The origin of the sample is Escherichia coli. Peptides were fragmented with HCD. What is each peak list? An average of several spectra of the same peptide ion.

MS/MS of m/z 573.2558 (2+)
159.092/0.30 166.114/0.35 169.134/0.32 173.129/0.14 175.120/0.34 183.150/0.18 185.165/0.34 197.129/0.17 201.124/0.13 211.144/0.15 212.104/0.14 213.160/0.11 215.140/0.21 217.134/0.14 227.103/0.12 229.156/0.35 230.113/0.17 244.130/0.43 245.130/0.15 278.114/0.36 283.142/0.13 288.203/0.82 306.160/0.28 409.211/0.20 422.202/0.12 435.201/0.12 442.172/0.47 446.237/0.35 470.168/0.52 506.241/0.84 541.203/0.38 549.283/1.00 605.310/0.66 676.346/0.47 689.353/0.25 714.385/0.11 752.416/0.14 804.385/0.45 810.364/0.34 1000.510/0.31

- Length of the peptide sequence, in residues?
  It contains 10 residues.

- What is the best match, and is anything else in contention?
  E[Glu->pyro-Glu]GDWAVAEMR
Conf.: 99%

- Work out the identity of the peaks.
  159.092 immonium W; 175.120 y1+; 306.160 y2+; 435.201 y3+; 442.172 a4+; 470.168 b4+; 506.241 y4+; 541.203 b5+; 605.310 y5+; 676.346 y6+